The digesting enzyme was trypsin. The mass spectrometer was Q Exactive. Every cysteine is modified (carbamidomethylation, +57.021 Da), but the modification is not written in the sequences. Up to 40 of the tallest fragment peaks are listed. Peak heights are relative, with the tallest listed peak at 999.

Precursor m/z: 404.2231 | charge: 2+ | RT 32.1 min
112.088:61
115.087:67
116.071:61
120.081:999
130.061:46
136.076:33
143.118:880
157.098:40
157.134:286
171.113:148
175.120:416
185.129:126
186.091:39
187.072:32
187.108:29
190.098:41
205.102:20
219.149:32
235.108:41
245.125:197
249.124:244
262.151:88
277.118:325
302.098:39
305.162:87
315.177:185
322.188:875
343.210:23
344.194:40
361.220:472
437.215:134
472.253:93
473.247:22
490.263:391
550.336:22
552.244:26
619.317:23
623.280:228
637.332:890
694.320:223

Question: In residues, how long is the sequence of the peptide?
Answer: 7 amino acid residues.

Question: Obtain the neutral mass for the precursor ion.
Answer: The neutral mass is 806.432 Da, from (m/z − 1.00728) × 2.

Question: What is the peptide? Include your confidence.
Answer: {"AVFEVSR": "98%"}

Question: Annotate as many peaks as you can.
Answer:
imm(R-NH3): 112.088
imm(F): 120.081
a2: 143.118
b2: 171.113
y1: 175.120
int VS: 187.108
y2-NH3: 245.125
int FE-CO: 249.124
y2: 262.151
int FE: 277.118
y3-H2O: 343.210
y3-NH3: 344.194
y3: 361.220
y4-H2O: 472.253
y4: 490.263
y5-H2O: 619.317
y5: 637.332
Probably co-isolated: LAADDFR [z=2] - b2 185.129, y2 322.188, y3 437.215, y4 552.244, y5 623.280, y6 694.320